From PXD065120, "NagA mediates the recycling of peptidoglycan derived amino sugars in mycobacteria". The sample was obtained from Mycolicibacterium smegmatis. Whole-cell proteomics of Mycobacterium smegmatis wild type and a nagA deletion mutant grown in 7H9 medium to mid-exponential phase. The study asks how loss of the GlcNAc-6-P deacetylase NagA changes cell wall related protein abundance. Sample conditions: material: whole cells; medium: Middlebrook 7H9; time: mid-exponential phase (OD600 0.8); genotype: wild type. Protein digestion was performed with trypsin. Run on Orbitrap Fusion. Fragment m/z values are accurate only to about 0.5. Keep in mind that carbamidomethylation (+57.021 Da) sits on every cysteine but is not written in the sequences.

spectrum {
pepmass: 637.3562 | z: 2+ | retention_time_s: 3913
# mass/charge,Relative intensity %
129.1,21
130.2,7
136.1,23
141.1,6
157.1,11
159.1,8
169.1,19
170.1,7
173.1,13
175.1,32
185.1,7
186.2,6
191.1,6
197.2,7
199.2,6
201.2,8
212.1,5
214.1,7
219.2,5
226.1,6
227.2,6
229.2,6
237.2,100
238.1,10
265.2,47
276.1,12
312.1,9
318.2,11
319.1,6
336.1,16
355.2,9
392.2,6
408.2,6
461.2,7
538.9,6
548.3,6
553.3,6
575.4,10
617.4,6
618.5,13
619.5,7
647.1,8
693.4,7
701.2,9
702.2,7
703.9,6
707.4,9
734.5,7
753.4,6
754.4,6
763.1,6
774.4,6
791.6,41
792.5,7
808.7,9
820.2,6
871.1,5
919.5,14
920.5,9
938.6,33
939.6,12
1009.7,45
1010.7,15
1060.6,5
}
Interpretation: TYAFGVPLLHR [0.99]
Modifications: none | Molecular formula: C61H92N16O14 | Calculated monoisotopic mass: 1272.6979 Da | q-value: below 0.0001 | Precursor neutral mass: 1272.698 Da
Matched peaks:
- 175.1: y1 +R
- 312.1: y2 +H
- 734.5: y6
- 791.6: y7 +G
- 938.6: y8 +F
- 1009.7: y9 +A
- 265.2: b2 +TY
- 336.1: b3 +A
- 157.1: y1-H2O
- 408.2: y3-NH3
- 617.4: y5-H2O
- 618.5: y5-NH3
- 774.4: y7-NH3
- 318.2: b3-H2O
- 237.2: a2
- 136.1: imm(Y)
- 619.5: y5-NH3 M+1
- 792.5: y7 M+1
- 939.6: y8 M+1
- 1010.7: y9 M+1